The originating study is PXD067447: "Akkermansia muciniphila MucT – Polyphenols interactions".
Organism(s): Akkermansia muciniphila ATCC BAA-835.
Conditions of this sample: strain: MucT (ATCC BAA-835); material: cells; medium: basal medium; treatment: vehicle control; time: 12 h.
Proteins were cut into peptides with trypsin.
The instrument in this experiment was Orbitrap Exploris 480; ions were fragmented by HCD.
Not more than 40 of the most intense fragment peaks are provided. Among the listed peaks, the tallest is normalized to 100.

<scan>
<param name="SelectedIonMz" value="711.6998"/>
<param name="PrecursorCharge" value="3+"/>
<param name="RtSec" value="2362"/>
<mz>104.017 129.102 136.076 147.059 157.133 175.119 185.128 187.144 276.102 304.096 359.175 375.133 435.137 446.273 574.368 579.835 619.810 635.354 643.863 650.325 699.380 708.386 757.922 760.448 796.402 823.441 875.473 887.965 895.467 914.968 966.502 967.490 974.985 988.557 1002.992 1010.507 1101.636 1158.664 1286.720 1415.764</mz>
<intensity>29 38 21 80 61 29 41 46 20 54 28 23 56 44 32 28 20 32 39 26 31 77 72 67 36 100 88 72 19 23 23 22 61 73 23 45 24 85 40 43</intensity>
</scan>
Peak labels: 175.119 -> y1 +R, 796.402 -> y6, 895.467 -> y7 +V, 966.502 -> y8 +A, 967.490 -> y16^2, 1002.992 -> y17^2 +A, 619.810 -> b11^2, 823.441 -> b8-18, 136.076 -> immonium Y
Call: KAETRPASYYAVFEMLTR (0.90)
Molecular formula: C96H149N25O28S | Precursor mass error: +2.4 ppm | Bonds covered: 6 of 17 | Organism: Akkermansia muciniphila | Precursor neutral mass: 2132.078 Da | Order not shown by the fragments: E3-Y10, F13-T17